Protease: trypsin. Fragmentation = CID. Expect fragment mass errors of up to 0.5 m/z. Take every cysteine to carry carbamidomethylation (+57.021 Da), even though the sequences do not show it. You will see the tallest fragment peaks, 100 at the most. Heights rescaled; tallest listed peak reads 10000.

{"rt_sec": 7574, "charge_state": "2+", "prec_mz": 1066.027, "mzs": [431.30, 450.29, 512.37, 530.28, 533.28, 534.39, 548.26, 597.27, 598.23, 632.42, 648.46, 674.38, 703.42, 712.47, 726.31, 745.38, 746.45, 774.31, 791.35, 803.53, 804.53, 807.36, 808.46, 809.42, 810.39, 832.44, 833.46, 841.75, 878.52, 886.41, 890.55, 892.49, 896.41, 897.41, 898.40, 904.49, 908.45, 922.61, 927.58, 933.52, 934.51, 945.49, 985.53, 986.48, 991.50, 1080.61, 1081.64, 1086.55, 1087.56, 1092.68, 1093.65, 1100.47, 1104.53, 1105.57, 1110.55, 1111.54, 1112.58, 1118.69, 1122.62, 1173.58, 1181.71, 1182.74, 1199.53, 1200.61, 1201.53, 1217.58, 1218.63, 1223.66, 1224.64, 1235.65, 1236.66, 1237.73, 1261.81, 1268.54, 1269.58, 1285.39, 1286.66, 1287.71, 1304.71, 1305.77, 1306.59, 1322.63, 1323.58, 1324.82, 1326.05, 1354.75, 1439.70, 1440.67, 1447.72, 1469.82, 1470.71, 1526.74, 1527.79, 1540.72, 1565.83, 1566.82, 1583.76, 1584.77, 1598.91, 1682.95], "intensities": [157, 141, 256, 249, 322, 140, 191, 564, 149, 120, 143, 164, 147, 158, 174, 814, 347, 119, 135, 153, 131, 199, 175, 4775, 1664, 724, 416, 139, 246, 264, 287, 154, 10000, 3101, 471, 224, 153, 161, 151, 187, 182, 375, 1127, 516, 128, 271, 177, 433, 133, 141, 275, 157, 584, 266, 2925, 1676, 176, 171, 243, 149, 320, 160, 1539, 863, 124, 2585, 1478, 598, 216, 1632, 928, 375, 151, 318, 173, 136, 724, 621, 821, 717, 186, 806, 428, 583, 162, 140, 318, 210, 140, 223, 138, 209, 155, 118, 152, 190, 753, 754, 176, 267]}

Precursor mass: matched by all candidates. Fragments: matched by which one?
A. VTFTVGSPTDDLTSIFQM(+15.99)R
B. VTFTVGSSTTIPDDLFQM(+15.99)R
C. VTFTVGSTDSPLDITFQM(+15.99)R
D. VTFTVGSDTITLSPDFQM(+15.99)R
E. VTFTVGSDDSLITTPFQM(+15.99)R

It's D: VTFTVGSDTITLSPDFQM(+15.99)R. b and y ions matched: 11 for A, 10 for B, 12 for C, 20 for D and 15 for E.

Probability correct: 0.99
Peaks accounted for: 597.27 (y4), 809.42 (y6), 896.41 (y7), 1110.55 (y9), 1223.66 (y10), 1324.82 (y11), 1439.70 (y12), 1526.74 (y13), 1583.76 (y14), 1682.95 (y15), 1122.62 (b11), 1235.65 (b12), 1322.63 (b13), 878.52 (y7-H2O), 530.28 (b5-H2O), 890.55 (b9-H2O), 1104.53 (b11-H2O), 1217.58 (b12-H2O), 1304.71 (b13-H2O), 598.23 (y4 isotope), 810.39 (y6 isotope), 897.41 (y7 isotope), 1111.54 (y9 isotope), 1218.63 (b12-H2O isotope), 1224.64 (y10 isotope), 1236.66 (b12 isotope), 1305.77 (b13-H2O isotope), 1323.58 (b13 isotope), 1440.67 (y12 isotope), 1527.79 (y13 isotope), 1584.77 (y14 isotope)